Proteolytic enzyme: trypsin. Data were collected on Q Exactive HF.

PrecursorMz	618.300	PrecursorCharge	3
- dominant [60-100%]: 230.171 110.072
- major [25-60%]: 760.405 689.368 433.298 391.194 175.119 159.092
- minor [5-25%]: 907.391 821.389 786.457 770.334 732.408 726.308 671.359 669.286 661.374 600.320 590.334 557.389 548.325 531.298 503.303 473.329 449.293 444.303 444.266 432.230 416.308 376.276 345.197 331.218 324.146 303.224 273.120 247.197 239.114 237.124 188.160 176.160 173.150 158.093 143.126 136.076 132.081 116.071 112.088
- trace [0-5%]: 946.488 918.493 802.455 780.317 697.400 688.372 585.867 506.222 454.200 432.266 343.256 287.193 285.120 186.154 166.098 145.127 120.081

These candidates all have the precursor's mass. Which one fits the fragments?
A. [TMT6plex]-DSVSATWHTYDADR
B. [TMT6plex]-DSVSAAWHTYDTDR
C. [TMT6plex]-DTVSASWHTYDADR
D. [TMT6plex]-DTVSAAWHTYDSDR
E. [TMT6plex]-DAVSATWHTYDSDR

Answer: B, [TMT6plex]-DSVSAAWHTYDTDR. Ion matches (b and y): 5 for A, 13 for B, 2 for C, 2 for D and 2 for E.

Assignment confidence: 0.90
Peak identities: 175.12 = y1, 391.19 = y3, 506.22 = y4, 669.29 = y5, 770.33 = y6, 907.39 = y7, 454.20 = y7^2, 345.20 = b1, 432.23 = b2, 531.30 = b3, 689.37 = b5, 760.41 = b6, 946.49 = b7, 158.09 = y1-NH3, 273.12 = y2-NH3, 600.32 = b4-H2O, 671.36 = b5-H2O, 503.30 = a3, 661.37 = a5, 732.41 = a6, 918.49 = a7, 239.11 = int(HT), 324.15 = int(WH), 110.07 = immonium H, 112.09 = immonium R-NH3, 136.08 = immonium Y, 159.09 = immonium W, 230.17 = cleaved tag